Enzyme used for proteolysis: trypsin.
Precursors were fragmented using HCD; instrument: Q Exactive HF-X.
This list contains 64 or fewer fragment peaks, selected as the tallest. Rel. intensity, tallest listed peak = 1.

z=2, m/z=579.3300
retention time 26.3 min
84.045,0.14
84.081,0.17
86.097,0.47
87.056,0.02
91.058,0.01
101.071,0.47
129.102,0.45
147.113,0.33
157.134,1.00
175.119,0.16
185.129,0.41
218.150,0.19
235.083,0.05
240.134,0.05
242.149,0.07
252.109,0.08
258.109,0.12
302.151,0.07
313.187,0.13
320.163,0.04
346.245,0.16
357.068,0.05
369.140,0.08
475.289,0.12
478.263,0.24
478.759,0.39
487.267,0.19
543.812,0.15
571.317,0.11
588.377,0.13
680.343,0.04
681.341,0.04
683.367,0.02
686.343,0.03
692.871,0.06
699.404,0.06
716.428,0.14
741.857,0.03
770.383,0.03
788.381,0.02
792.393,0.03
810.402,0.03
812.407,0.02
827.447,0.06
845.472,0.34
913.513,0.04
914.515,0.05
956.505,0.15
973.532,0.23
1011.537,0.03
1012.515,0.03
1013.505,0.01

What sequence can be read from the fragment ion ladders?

Precursor: m/z 579.3300; charge: 2+; neutral mass: 1156.645 Da.

The y-ion series, read from the C-terminus, with a start of 19.018 (water plus a proton):
y1 147.113: +128.095 = K
y2 218.150: +71.037 = A
y3 346.245: +128.095 = K
y4 475.289: +129.044 = E
y5 588.377: +113.088 = L/I
y6 716.428: +128.051 = Q
y7 845.472: +129.044 = E
y8 973.532: +128.060 = Q
Difference between MH+ and the last y ion: 184.12 = a gap, perhaps A + L/I

Reading the b ions from the N-terminus, with a proton (1.007) as the start:
b2 185.129: +184.122 = a gap, perhaps A + L/I
b3 313.187: +128.058 = Q
b 683.367: +370.180 = a gap that this step does not resolve
b 812.407: +129.040 = E
b 1011.537: +199.130 = a gap, perhaps A + K
From the last b ion to the whole peptide (MH+, less water): 128.11 = K

What the steps support is [184.122 Da]QEQLEKAK; they leave the rest open. Mass does not tell L from I, so L stands for either.

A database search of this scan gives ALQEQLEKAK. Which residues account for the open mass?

184.122 Da is AL, whose residues add up to 184.121.
Whole peptide: calculated 1156.645 Da, measured 1156.645.

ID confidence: almost certain
Marked peaks:
157.134	a2
101.071	Imm-Q
86.097	Imm-L/I
129.102	y1-H2O
185.129	b2
478.759	y8-NH3++
845.472	y7
147.113	y1
478.263	y8-H2O++
973.532	y8
218.150	y2
487.267	y8++
84.081	Imm-K-NH3
346.245	y3
956.505	y8-NH3
543.812	y9++
716.428	y6
84.045	Imm-E-H2O
588.377	y5
313.187	b3
258.109	QE internal
475.289	y4
242.149	LQ internal
699.404	y6-NH3
1011.537	b9
683.367	b6
812.407	b7